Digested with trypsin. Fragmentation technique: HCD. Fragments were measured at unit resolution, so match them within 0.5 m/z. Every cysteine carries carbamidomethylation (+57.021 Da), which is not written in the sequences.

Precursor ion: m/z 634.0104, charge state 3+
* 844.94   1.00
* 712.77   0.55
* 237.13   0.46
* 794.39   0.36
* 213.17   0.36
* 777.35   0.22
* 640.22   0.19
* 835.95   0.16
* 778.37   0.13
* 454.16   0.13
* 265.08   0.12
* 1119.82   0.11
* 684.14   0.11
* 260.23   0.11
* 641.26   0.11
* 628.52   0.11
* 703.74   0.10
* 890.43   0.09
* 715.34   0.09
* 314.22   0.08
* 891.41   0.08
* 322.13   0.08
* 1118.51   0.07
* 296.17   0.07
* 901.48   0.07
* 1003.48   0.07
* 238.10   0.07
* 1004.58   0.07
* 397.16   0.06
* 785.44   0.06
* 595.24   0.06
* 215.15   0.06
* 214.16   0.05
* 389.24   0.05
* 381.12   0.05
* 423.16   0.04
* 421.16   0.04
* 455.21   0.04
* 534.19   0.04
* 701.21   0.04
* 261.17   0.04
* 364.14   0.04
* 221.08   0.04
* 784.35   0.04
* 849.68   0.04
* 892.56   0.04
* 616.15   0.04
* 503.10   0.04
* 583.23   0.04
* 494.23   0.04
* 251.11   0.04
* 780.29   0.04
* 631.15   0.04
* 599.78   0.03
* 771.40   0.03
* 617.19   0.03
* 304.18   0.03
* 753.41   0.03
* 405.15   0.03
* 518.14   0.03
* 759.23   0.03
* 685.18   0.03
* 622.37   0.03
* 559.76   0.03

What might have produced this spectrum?
VITYGTFDLLHWGHIK - almost certain

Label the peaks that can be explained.
m/z 712.77: y(12)^2+
m/z 794.39: y(13)^2+
m/z 213.17: b(2)
m/z 777.35: y(6)
m/z 640.22: y(5)
m/z 778.37: y(6) 13C
m/z 454.16: y(4)
m/z 684.14: y(11)^2+
m/z 260.23: y(2)
m/z 641.26: y(5) 13C
m/z 703.74: y(12)-H2O^2+ or y(12)-NH3^2+
m/z 890.43: y(7)
m/z 715.34: b(12)-H2O^2+ or b(12)-NH3^2+
m/z 314.22: b(3)
m/z 1118.51: y(9)
m/z 296.17: b(3)-H2O
m/z 1003.48: y(8)
m/z 397.16: y(3)
m/z 455.21: y(4) 13C
m/z 534.19: b(5)
m/z 559.76: y(9)^2+

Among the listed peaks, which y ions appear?
y2, y3, y4, y5, y6, y7, y8, y9, y11, y12 and y13.

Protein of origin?
Glycerol-3-phosphate cytidylyltransferase (tagD, P27623), residues 4 to 19.